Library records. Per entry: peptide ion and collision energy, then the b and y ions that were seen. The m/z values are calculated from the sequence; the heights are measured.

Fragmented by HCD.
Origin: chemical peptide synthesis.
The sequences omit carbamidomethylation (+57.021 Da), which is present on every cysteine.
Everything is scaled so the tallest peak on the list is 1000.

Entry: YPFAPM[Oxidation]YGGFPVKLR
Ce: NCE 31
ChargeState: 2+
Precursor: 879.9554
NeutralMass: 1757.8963
m_z: [175.119,261.123,408.192,416.298,479.229,518.801,612.419,640.845,676.363,798.424,816.509,873.531,1036.594,1183.629,1280.682,1351.719,1498.787]
h: [130,420,464,58,681,43,319,1000,290,290,116,507,406,58,898,116,43]
assignment: ["y1","b2","b3","y3","b4","y9^2","y5","y11^2","y12^2","y14^2","y7","y8","y9","y10","y11","y12","y13"]

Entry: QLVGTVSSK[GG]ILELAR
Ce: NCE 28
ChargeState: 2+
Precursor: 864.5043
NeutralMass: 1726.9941
m_z: [175.119,242.150,246.156,341.218,359.240,488.283,499.287,565.830,601.367,615.364,685.388,694.399,714.451,743.933,956.589,1043.621,1130.653,1229.721,1330.769,1387.790,1486.859]
h: [130,350,120,250,150,240,60,70,180,70,90,250,150,510,110,290,1000,390,140,650,300]
assignment: ["y1","b2","y2","b3","y3","y4","b5","y9^2","y5","y10^2","b7","y12^2","y6","y13^2","y7","y8","y9","y10","y11","y12","y13"]

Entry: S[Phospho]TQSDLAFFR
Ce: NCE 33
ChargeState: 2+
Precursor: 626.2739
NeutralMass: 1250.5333
m_z: [175.119,322.187,469.256,540.293,653.377,768.404,855.436,983.495,1084.542]
h: [140,140,240,360,340,270,1000,130,30]
assignment: ["y1","y2","y3","y4","y5","y6","y7","y8","y9"]

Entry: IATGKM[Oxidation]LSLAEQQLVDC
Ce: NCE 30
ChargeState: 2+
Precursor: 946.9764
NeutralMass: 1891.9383
m_z: [179.048,185.128,286.176,294.075,393.144,471.293,501.786,506.228,566.308,618.328,630.337,634.286,694.366,731.412,750.908,762.345,800.442,818.444,891.388,931.528,962.425,1002.565,1075.509,1131.608,1162.541,1259.666,1387.725,1500.809,1599.877]
h: [550,160,70,1000,290,50,50,170,180,140,390,120,870,330,420,80,150,290,40,380,60,400,70,320,40,230,150,90,50]
assignment: ["y1","b2","b3","y2","y3","b5","b10^2","y4","b11^2","b6","b12^2","y5","b13^2","b7","b14^2","y6","b15^2","b8","y7","b9","y8","b10","y9","b11","y10","b12","b13","b14","b15"]

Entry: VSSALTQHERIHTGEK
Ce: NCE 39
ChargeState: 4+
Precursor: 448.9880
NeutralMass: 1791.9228
m_z: [147.113,187.108,276.155,333.177,420.738,434.225,445.897,483.592,485.259,507.271,553.789,555.289,571.283,617.818,668.342,684.367,724.884,760.402,803.918,840.469,969.511,1106.570,1234.629,1335.676]
h: [650,290,140,590,40,890,60,60,130,30,550,30,310,250,1000,90,490,300,50,200,260,350,60,70]
assignment: ["y1","b2","y2","y3","y7^2","y4","y11^3","y12^3","y8^2","y13^3","y9^2","b10^2","y5","y10^2","y11^2","y6","y12^2","y13^2","y14^2","y7","y8","y9","y10","y11"]

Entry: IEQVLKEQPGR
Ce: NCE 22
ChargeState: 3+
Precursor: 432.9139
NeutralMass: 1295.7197
m_z: [165.100,243.134,329.193,357.698,371.193,414.240,457.252,463.775,470.261,484.774,527.804,586.294,592.325,714.389,827.473]
h: [10,290,120,80,60,140,40,230,30,10,1000,70,660,40,50]
assignment: ["y3^2","b2","y3","y6^2","b3","y7^2","y4","y8^2","b4","b8^2","y9^2","y5","y10^2","y6","y7"]

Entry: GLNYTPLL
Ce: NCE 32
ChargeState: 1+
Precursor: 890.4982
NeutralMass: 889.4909
m_z: [171.113,245.186,285.156,342.239,443.286,448.219,549.267]
h: [140,150,440,1000,230,140,310]
assignment: ["b2","y2","b3","y3","y4","b4","b5"]

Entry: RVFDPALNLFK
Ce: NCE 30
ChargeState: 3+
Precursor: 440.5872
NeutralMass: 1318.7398
m_z: [147.113,256.177,294.181,308.166,401.745,403.245,407.265,518.272,521.308,615.325,634.392,686.362,705.429,799.446,802.482,913.489]
h: [120,90,180,90,100,140,90,1000,180,160,360,290,130,20,60,20]
assignment: ["y1","b2","y2","b5^2","y7^2","b3","y3","b4","y4","b5","y5","b6","y6","b7","y7","b8"]

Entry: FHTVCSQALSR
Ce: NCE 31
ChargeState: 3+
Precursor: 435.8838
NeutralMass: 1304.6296
m_z: [175.119,188.121,243.129,262.151,285.135,323.144,366.660,375.235,386.182,446.272,485.251,574.331,645.281,661.363,732.313,821.393,860.372]
h: [190,10,10,280,330,40,10,520,190,1000,150,140,120,210,40,10,20]
assignment: ["y1","y3^2","b4^2","y2","b2","b5^2","b6^2","y3","b3","y4","b4","y5","b5","y6","b6","y7","b7"]

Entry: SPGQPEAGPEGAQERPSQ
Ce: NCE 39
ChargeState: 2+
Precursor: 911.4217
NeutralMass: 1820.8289
m_z: [147.076,185.092,234.108,242.114,331.161,370.172,467.225,487.262,549.762,578.273,596.267,616.305,667.305,726.839,744.363,815.401,872.422,1001.465,1098.517,1155.539,1226.576,1355.619,1452.671,1637.751]
h: [60,440,50,340,190,330,10,210,60,20,20,90,10,30,120,70,430,60,390,550,460,140,1000,80]
assignment: ["y1","b2","y2","b3","y3","b4","b5","y4","y10^2","y11^2","b6","y5","b7","y14^2","y6","y7","y8","y9","y10","y11","y12","y13","y14","y16"]

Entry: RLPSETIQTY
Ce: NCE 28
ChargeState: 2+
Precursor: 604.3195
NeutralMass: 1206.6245
m_z: [182.081,270.192,283.129,342.687,399.229,411.187,463.259,513.783,583.320,684.367,797.452,925.510,938.447,1026.558]
h: [390,90,680,70,80,100,70,250,160,520,850,1000,20,170]
assignment: ["y1","b2","y2","b6^2","b7^2","y3","b8^2","b9^2","b5","b6","b7","b8","y8","b9"]

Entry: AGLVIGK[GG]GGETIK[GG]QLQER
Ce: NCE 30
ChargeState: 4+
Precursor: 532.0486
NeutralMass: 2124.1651
m_z: [129.066,175.119,242.150,304.162,341.218,432.220,454.302,458.254,514.796,538.957,545.304,557.964,565.320,595.659,628.681,629.841,658.352,673.363,686.863,807.932,836.442,892.984,915.501,942.518,1028.585,1129.632,1372.718]
h: [140,190,750,210,380,530,40,470,160,80,580,250,170,380,130,90,100,810,380,210,1000,340,520,80,90,60,60]
assignment: ["b2","y1","b3","y2","b4","y3","b5","y6^2","y7^2","y12^3","y4","y13^3","y8^2","y14^3","y15^3","y9^2","y10^2","y5","y11^2","y12^2","y13^2","y14^2","y6","y15^2","y7","y8","y11"]